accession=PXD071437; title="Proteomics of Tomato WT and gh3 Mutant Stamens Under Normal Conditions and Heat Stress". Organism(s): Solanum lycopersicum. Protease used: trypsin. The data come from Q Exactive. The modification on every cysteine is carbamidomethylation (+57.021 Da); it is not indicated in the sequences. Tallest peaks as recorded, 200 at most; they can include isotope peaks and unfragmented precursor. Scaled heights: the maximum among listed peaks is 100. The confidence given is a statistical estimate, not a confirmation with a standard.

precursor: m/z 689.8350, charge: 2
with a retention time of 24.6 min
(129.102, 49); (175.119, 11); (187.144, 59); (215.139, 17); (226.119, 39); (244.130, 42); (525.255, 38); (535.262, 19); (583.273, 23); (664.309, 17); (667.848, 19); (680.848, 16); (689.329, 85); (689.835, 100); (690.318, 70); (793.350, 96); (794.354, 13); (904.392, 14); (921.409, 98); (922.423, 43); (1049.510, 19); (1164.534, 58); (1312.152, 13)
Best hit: TLDKQEETCVR, probability 0.99
Molecular formula: C55H95N17O22S | Precursor mass error: -0.3 ppm | Intensity explained: 63% | Cleavages seen: 7 of 10 | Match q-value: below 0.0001 | Protein's organism: Solanum lycopersicum | Neutral mass: 1377.655 Da | Residues the ladder does not order: T1-L2, T8-V10
Ion assignments: 689.835 [p^2], 921.409 [y7], 793.350 [y6], 187.144 [a2], 1164.534 [y9], 244.130 [internal DK], 525.255 [y8^2], 535.262 [y4], 1049.510 [y8], 664.309 [y5], 215.139 [b2], 904.392 [y7-17], 794.354 [y6 isotope], 175.119 [y1]